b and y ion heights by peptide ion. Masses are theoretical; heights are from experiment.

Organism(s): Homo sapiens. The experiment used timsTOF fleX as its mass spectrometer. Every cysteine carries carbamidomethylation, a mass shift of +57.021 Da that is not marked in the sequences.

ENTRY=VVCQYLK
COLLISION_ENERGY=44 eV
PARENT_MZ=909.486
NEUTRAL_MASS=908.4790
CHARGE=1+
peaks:
359.175 [9%] = b3
423.260 [16%] = y3
487.233 [66%] = b4
551.319 [59%] = y4
650.297 [100%] = b5
711.349 [47%] = y5
763.381 [74%] = b6
810.418 [42%] = y6

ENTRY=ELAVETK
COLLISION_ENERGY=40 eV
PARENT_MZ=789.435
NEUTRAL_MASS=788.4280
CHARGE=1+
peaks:
314.171 [75%] = b3
377.203 [100%] = y3
413.239 [69%] = b4
542.282 [61%] = b5
547.309 [52%] = y5
643.330 [89%] = b6

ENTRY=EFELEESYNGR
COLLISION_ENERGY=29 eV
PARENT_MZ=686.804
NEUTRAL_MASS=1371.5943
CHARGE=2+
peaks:
277.118 [42%] = b2
406.161 [52%] = b3
509.247 [40%] = y4
596.279 [35%] = y5
725.321 [100%] = y6
854.364 [60%] = y7
1096.491 [28%] = y9

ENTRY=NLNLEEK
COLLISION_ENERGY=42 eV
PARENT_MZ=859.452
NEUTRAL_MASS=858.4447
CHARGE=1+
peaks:
405.198 [67%] = y3
455.261 [100%] = b4
518.282 [46%] = y4
584.304 [67%] = b5
632.325 [99%] = y5
713.346 [84%] = b6

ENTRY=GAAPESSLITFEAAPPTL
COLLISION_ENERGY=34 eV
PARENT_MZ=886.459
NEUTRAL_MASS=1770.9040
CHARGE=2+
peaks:
330.202 [25%] = y3
427.255 [100%] = y4
498.292 [26%] = y5
513.230 [15%] = b6
698.372 [15%] = y7
713.346 [32%] = b8
826.430 [19%] = b9
845.440 [21%] = y8
927.478 [8%] = b10
946.488 [25%] = y9
1059.572 [21%] = y10
1074.547 [17%] = b11
1274.626 [24%] = b13
1345.663 [24%] = b14
1346.720 [8%] = y13
1572.816 [8%] = y15

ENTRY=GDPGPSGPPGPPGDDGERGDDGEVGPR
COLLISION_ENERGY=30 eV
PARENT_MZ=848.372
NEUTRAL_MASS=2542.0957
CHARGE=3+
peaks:
568.236 [100%] = b7
614.326 [43%] = y6
665.289 [54%] = b8
965.396 [65%] = b21^2+
988.441 [65%] = y20^2+
1016.951 [93%] = y21^2+